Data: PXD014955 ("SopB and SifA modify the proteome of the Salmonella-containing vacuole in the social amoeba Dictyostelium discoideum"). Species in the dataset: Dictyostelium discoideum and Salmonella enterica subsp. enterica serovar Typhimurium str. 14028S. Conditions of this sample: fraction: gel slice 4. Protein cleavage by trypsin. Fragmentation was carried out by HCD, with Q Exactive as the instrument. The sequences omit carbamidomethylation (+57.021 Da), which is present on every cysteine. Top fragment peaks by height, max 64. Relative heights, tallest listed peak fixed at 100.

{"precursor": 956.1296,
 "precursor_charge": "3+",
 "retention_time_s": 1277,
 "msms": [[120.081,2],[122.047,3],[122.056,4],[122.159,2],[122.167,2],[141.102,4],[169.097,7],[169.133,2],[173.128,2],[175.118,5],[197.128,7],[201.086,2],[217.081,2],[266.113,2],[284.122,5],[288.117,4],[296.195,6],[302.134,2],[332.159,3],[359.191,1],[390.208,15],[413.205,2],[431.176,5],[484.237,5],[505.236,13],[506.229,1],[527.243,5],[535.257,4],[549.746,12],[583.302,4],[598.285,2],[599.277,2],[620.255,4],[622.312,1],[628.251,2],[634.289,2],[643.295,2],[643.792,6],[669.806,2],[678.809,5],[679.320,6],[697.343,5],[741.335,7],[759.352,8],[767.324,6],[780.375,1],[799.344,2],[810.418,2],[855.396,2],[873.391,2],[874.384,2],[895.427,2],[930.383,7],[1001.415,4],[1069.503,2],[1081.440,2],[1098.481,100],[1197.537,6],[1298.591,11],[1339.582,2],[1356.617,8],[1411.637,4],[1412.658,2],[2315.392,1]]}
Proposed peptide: ETAETNLGGPVTDAVITVPAYFDDSQR
Posterior probability: 99%
Lower-ranked matches: none found
Mods: none
Elemental formula: C124H192N32O46
Calculated monoisotopic mass: 2865.3668 Da
Error: +0.0 ppm
Intensity explained: 78%
Cleavages seen: 16 of 26
Source protein: Heat shock 70 kDa protein, mitochondrial (mhsp70, Q8I0H7)
Protein positions: 153-179
Protein's organism: Dictyostelium discoideum
Peak annotations: [(175.118, "y1+"), (390.208, "y3+"), (505.236, "y4+"), (620.255, "y5+"), (767.324, "y6+"), (930.383, "y7+"), (1001.415, "y8+"), (1098.481, "y9+"), (549.746, "y9++"), (1197.537, "y10+"), (599.277, "y10++"), (1298.591, "y11+"), (302.134, "b3+"), (431.176, "b4+"), (759.352, "b7+"), (873.391, "b9+"), (1069.503, "b11+"), (1356.617, "b14+"), (1081.440, "y9-NH3+"), (697.343, "y12-H2O++"), (284.122, "b3-H2O+"), (628.251, "b6-H2O+"), (741.335, "b7-H2O+"), (799.344, "b8-NH3+"), (855.396, "b9-H2O+"), (1339.582, "b14-NH3+"), (141.102, "PA-CO internal"), (169.097, "PA internal"), (169.133, "PV-CO internal"), (197.128, "PV internal"), (201.086, "AE internal"), (217.081, "TD internal"), (288.117, "TDA internal"), (332.159, "PAY internal"), (484.237, "PVTDA internal"), (583.302, "PVTDAV internal"), (120.081, "imm(F)")]